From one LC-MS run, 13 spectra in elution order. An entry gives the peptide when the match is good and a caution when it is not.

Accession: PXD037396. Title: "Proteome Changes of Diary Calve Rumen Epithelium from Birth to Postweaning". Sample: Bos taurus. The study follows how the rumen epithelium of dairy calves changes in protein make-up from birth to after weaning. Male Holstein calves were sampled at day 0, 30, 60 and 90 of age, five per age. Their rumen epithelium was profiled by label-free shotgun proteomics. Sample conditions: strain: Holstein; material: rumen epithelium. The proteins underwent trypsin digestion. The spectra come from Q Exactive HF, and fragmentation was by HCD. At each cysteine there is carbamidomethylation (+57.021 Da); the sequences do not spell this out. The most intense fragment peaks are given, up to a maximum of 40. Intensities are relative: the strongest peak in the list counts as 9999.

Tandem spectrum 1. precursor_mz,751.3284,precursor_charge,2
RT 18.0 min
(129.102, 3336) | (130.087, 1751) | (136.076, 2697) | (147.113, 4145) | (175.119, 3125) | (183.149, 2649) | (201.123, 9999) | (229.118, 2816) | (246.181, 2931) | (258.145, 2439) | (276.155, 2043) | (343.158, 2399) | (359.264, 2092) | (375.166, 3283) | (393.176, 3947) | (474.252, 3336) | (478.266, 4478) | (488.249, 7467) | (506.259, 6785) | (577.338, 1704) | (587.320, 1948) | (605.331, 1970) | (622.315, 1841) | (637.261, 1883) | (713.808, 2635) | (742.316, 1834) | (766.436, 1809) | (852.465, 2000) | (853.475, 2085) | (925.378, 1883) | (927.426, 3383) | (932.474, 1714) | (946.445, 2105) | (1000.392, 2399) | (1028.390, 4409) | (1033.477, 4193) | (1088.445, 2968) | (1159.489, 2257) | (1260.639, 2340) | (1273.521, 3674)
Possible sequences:
* DINAYNGEEPTEK with a sodium ion in place of a proton (+21.982 Da) (unlocalised), probable
Peak labels: 129.10 [y1-H2O]; 130.09 [y1-NH3]; 136.08 [immonium Y]; 147.11 [y1]; 201.12 [a2]; 229.12 [b2]; 258.15 [y2-H2O]; 276.16 [y2]; 343.16 [b3]; 474.25 [y4]; 637.26 [y11++]; 742.32 [precursor-H2O++]; 925.38 [y8]; 1000.39 [a9]; 1028.39 [b9]; 1088.45 [y9]; 1159.49 [y10]; 1273.52 [y11]

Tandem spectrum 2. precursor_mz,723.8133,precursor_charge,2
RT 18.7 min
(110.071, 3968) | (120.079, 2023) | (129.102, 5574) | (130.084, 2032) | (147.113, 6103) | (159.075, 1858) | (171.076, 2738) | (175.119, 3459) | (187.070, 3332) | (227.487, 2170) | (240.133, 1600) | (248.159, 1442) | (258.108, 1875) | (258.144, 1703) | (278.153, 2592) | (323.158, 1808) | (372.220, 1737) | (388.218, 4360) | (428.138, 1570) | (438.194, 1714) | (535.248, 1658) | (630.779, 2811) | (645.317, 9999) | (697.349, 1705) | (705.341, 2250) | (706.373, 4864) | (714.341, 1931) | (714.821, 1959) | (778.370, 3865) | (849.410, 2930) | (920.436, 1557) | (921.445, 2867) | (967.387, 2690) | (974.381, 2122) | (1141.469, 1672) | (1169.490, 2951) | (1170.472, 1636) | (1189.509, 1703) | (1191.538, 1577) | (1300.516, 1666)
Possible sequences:
* GEASKEDIDMAMK with a sodium ion in place of a proton (+21.982 Da); the site is not settled, probable
Peak labels: 129.10 [y1-H2O]; 130.08 [y1-NH3]; 147.11 [y1]; 159.08 [a2]; 187.07 [b2]; 258.11 [b3]; 278.15 [y2]; 630.78 [y11++]; 714.82 [precursor-H2O++]; 967.39 [b9]; 974.38 [y8]; 1169.49 [b11]; 1189.51 [y10]; 1300.52 [b12]

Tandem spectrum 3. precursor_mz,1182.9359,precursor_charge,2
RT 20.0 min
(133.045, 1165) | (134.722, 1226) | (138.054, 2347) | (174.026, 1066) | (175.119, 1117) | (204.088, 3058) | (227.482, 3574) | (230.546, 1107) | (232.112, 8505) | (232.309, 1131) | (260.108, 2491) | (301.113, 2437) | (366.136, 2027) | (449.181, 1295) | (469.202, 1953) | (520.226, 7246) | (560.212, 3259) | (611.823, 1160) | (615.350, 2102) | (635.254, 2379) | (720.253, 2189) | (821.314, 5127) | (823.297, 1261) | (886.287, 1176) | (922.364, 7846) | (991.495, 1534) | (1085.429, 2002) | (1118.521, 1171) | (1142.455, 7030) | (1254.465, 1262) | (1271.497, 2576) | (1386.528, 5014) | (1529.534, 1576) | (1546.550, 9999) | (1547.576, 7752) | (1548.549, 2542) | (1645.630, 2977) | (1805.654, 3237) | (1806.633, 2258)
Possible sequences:
* CVN[+0.9840]GQCVCDEGYTGEDCGQR, probable
Modifications: deamidation on N3
Explained intensity: 67%
Order not fixed by the main ion series: C1-V2, N3-Q5, G14-E15, C17-Q19
Peak labels: 133.05 [a1]; 175.12 [y1]; 232.11 [a2]; 260.11 [b2]; 301.11 [int. N[+0.9840]GQ]; 520.23 [y4]; 560.21 [b5]; 635.25 [y5]; 720.25 [b6]; 821.31 [y7]; 922.36 [y8]; 1085.43 [y9]; 1142.46 [y10]; 1254.47 [y11-NH3]; 1271.50 [y11]; 1386.53 [y12]; 1529.53 [y13-NH3]; 1546.55 [y13]; 1645.63 [y14]; 1805.65 [y15]

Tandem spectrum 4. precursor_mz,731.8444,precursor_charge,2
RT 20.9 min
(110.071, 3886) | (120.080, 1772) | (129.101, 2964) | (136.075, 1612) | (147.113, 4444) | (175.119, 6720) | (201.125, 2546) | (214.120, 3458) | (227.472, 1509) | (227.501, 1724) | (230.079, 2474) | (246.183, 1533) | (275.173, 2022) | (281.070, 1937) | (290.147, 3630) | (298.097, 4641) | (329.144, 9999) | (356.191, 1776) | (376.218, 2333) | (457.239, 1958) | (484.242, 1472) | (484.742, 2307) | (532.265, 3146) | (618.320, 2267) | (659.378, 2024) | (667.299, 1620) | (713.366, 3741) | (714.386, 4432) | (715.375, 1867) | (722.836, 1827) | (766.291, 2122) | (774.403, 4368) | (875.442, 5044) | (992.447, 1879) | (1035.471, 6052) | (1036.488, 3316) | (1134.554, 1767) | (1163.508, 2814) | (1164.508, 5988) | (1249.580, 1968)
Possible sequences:
* VNDVCTN[+0.9840]GQDLVK, secure
Modifications: deamidation on N7
Explained intensity: 37%
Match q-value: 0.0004
Order not fixed by the main ion series: V1-N2, G8-L11
Peak labels: 129.10 [y1-H2O]; 147.11 [y1]; 214.12 [b2]; 246.18 [y2]; 329.14 [b3]; 659.38 [y6]; 722.84 [precursor-H2O++]; 774.40 [y7]; 875.44 [y8]; 1035.47 [y9]; 1134.55 [y10]; 1249.58 [y11]

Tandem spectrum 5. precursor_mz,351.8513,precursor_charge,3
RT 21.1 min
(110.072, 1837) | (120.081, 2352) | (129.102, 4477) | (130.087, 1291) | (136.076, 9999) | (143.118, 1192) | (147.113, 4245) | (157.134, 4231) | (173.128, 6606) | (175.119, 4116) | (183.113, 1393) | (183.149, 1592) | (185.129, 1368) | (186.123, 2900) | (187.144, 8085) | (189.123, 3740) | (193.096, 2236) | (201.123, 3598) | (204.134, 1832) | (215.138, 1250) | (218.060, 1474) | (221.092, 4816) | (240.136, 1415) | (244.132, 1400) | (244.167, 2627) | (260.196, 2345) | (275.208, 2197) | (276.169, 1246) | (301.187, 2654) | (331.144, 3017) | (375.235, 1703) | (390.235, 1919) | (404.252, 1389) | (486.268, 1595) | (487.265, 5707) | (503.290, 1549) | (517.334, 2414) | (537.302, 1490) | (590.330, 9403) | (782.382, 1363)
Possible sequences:
* ASLNMFN[+0.9840]KK, probable
Modifications: deamidation on N7
Explained intensity: 18%
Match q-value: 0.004
Order not fixed by the main ion series: A1-L3, N4-M5
Peak labels: 120.08 [immonium F]; 129.10 [y1-H2O]; 130.09 [y1-NH3]; 147.11 [y1]; 244.17 [a3]; 275.21 [y2]; 390.24 [y3]; 537.30 [y4]; 782.38 [y6]

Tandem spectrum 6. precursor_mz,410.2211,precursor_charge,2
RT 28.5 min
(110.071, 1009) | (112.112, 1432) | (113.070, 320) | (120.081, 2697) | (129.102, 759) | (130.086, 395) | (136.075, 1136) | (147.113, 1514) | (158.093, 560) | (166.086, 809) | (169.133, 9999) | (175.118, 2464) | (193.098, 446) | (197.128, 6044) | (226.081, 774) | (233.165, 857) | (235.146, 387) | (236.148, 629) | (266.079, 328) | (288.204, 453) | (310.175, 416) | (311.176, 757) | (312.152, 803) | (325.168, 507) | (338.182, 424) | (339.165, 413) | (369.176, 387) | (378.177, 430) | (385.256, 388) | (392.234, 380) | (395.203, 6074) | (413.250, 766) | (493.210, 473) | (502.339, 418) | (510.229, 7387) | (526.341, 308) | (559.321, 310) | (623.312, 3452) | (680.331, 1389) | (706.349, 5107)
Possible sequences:
* [+26.0157]-LGLDGYR, probable
Modifications: an acetaldehyde adduct on the N-terminus
Explained intensity: 64%
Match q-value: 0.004
Order not fixed by the main ion series: none
Peak labels: 112.11 [a1]; 136.08 [immonium Y]; 158.09 [y1-NH3]; 169.13 [a2]; 175.12 [y1]; 197.13 [b2]; 338.18 [y2]; 378.18 [y3-NH3]; 395.20 [y3]; 510.23 [y4]; 623.31 [y5]; 680.33 [y6]

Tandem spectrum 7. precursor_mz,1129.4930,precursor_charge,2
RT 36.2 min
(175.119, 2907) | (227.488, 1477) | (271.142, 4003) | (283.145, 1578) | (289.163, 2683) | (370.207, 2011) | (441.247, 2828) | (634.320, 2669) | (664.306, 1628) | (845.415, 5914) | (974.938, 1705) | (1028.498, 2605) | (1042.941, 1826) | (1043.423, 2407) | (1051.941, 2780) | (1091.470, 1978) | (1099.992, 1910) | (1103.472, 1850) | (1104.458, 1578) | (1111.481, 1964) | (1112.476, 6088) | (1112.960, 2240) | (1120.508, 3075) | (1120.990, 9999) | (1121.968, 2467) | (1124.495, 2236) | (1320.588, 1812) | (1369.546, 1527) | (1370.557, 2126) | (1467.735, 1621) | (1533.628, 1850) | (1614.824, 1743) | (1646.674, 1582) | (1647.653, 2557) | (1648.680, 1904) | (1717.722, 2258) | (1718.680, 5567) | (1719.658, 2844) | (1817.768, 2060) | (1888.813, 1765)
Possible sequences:
* AAQVAVAN[+0.9840]YNMGSNSDYYYR, uncertain
* AAQVAVANYN[+0.9840]MGSNSDYYYR, outside chance
* AAQVAVANYNMGSN[+0.9840]SDYYYR, outside chance
Peak labels for the leading candidate: 175.12 [y1]; 271.14 [b3]; 370.21 [b4]; 441.25 [b5]; 664.31 [y4]; 1120.51 [precursor-H2O++]; 1120.99 [precursor-NH3++]; 1369.55 [y11]; 1370.56 [y11 isotope]; 1647.65 [y13]; 1718.68 [y14]; 1817.77 [y15]; 1888.81 [y16]

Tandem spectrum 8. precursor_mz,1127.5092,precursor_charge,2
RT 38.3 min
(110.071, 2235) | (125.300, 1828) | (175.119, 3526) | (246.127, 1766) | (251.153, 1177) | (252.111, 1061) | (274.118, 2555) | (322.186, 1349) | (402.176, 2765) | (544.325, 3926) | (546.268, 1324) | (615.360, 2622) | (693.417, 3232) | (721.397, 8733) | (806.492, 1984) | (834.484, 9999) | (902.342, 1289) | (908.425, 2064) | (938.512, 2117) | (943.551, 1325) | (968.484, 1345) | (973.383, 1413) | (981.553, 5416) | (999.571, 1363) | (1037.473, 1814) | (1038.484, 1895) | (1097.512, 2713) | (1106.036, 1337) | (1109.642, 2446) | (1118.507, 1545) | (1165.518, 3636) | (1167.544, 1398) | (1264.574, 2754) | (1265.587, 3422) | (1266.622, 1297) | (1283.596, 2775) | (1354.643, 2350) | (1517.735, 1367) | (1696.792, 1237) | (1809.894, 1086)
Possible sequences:
* SWQLDDSRVQ[+0.9840]ESQFQQDR as its M+1 isotope, uncertain
* SWQLDDSRVQESQFQQDR as its M+2 isotope, outside chance
Peak labels for the leading candidate: 175.12 [y1]; 246.13 [a2]; 274.12 [b2]; 402.18 [b3]; 546.27 [y4]; 908.43 [y7]; 1037.47 [y8]; 1038.48 [y8 isotope]; 1118.51 [precursor-NH3++]; 1265.59 [y10]

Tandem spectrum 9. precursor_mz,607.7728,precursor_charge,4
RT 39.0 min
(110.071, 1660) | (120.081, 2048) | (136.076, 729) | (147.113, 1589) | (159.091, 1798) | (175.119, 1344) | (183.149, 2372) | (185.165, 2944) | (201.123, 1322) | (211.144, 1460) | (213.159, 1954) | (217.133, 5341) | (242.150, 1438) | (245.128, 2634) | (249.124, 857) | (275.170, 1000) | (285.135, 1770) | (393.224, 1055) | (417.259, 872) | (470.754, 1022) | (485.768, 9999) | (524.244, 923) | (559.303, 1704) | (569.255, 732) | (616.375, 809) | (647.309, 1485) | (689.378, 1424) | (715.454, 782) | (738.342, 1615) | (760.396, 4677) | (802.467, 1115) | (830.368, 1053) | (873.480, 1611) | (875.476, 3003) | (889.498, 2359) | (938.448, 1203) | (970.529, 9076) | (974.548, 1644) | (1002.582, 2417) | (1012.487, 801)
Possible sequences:
* FHFHWGITDDCGSEHLVDGAK, favoured
Peak labels: 110.07 [immonium H]; 120.08 [immonium F]; 147.11 [y1]; 159.09 [immonium W]; 201.12 [y2-NH3]; 275.17 [y3]; 285.14 [b2]; 569.26 [b4]; 938.45 [y9-NH3]; 1012.49 [y10]

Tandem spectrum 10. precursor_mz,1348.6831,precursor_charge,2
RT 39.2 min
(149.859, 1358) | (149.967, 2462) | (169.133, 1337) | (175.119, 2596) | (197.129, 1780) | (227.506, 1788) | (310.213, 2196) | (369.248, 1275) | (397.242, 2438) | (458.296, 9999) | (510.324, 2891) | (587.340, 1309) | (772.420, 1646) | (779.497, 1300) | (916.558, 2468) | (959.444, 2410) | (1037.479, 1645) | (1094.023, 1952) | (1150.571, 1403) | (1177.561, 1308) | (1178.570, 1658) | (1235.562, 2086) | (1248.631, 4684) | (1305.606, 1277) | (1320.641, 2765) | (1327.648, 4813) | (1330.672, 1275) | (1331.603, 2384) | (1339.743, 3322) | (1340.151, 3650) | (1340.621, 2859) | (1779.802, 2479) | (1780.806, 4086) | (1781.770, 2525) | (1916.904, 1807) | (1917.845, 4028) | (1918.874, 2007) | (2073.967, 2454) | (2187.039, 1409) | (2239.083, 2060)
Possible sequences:
* LSPVILGVHGGSQ[+0.9840]CLSCGTGQEPTLK, probable
Modifications: deamidation on Q13
Explained intensity: 61%
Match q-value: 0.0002
Order not fixed by the main ion series: L1-S2, P3-V4, G7-V8, G10-L15, S16-T19, G20-Q21, P23-K26
Peak labels: 169.13 [int. PV-CO]; 197.13 [int. PV]; 310.21 [int. PVI]; 397.24 [b4]; 458.30 [y4]; 510.32 [b5]; 587.34 [y5]; 772.42 [y7]; 779.50 [b8]; 916.56 [b9]; 959.44 [y18++]; 1037.48 [y20++]; 1094.02 [y21++]; 1150.57 [y22++]; 1177.56 [y11]; 1178.57 [y11 isotope]; 1248.63 [y24++]; 1340.15 [precursor-NH3++]; 1780.81 [y17]; 1917.85 [y18]; 2073.97 [y20]; 2187.04 [y21]; 2239.08 [b22]

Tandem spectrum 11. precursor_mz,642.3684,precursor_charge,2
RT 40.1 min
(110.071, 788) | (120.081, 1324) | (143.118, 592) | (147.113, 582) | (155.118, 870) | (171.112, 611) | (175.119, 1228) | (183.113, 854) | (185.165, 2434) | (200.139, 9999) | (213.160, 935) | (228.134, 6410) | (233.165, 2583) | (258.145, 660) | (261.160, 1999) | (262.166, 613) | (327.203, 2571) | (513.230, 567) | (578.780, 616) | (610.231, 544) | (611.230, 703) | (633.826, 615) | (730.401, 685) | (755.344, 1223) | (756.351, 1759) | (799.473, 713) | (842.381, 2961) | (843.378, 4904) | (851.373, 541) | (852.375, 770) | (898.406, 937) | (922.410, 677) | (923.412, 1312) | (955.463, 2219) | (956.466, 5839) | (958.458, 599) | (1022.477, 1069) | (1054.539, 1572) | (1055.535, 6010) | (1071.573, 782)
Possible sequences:
* LVNNLNDILQK, uncertain
Peak labels: 147.11 [y1]; 185.17 [a2]; 213.16 [b2]; 258.15 [y2-NH3]; 327.20 [b3]; 730.40 [y6]; 1054.54 [y9-NH3]; 1071.57 [y9]

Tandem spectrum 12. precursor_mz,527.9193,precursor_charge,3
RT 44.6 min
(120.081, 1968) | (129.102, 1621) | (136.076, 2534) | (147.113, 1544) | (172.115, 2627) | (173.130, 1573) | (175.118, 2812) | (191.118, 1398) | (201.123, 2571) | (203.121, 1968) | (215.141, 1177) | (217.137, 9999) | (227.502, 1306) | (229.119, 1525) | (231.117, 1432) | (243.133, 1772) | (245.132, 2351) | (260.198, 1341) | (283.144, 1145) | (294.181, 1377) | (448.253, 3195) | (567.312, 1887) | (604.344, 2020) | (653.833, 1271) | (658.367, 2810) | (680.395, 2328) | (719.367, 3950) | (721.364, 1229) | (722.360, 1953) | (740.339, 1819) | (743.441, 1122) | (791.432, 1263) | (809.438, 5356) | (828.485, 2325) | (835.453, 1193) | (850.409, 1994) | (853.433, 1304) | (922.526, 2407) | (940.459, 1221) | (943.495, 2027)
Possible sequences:
* MVLECVMN[+0.9840]GVTATR, uncertain
Peak labels: 175.12 [y1]; 203.12 [a2]; 231.12 [b2]; 448.25 [y4]; 604.34 [y6]; 719.37 [y7]; 850.41 [y8]

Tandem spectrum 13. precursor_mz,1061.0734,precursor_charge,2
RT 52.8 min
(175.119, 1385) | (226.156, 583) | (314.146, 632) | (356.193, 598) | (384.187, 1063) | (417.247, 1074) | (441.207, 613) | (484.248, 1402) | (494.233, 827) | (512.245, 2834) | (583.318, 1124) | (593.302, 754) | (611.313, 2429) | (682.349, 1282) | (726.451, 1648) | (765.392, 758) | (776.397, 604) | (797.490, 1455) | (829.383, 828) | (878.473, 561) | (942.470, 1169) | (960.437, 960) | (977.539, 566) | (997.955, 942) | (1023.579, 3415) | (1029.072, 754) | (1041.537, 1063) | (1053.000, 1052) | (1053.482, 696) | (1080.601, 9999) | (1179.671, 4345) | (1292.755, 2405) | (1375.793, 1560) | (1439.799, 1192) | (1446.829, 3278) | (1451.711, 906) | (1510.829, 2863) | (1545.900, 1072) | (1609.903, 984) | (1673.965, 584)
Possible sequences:
* PTGGAGAVAM[+15.9949]LVGPEAPLVLER, secure
Modifications: oxidation on M10
Explained intensity: 90%
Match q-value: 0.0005
Order not fixed by the main ion series: P1-A5, P14-E15, P17-V19, L20-E21
Peak labels: 175.12 [y1]; 356.19 [a5]; 384.19 [b5]; 417.25 [y3]; 441.21 [b6]; 484.25 [a7]; 494.23 [b7-H2O]; 512.25 [b7]; 583.32 [a8]; 593.30 [b8-H2O]; 611.31 [b8]; 682.35 [b9]; 726.45 [y6]; 765.39 [b10-CH4SO]; 797.49 [y7]; 829.38 [b10]; 878.47 [b11-CH4SO]; 942.47 [b11]; 977.54 [b12-CH4SO]; 1023.58 [y9]; 1029.07 [precursor-CH4SO++]; 1041.54 [b12]; 1080.60 [y10]; 1179.67 [y11]; 1292.76 [y12]; 1375.79 [y13-CH4SO]; 1439.80 [y13]; 1446.83 [y14-CH4SO]; 1510.83 [y14]; 1545.90 [y15-CH4SO]; 1609.90 [y15]; 1673.97 [y17-CH4SO]